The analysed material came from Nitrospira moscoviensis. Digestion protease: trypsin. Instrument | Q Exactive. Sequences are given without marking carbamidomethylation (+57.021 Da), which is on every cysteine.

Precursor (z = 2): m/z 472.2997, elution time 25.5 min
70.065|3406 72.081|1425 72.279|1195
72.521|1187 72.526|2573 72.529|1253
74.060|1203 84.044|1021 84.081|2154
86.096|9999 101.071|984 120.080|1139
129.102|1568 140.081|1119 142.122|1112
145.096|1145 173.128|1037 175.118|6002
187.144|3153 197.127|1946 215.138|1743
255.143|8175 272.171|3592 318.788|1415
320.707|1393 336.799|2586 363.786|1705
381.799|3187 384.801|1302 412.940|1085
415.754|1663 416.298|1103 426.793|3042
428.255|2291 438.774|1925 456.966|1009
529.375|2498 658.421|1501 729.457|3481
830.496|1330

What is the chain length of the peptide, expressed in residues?
It has 8 residues.

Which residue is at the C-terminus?
That is arginine (R).

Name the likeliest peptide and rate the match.
LTAEILKR (99%)

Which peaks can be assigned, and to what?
{"y1+": 175.118, "y3+": 416.298, "y4+": 529.375, "y5+": 658.421, "y6+": 729.457, "y7+": 830.496, "y7++": 415.754, "b2+": 215.138, "y5-H2O++": 320.707, "b2-H2O+": 197.127, "a2+": 187.144, "T immonium": 74.060, "E-H2O immonium": 84.044, "K-NH3 immonium": 84.081, "L/I immonium": 86.096}

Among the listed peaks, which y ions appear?
y1, y3, y4, y5, y6 and y7.

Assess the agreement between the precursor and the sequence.
Error in ppm: -1.4 (calculated m/z 472.3004).

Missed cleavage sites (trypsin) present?
The missed-cleavage count is 1, with no cut after K7.

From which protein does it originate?
DNA-directed RNA polymerase subunit beta (rpoB, A0A0K2GAJ6), residues 1012 to 1019.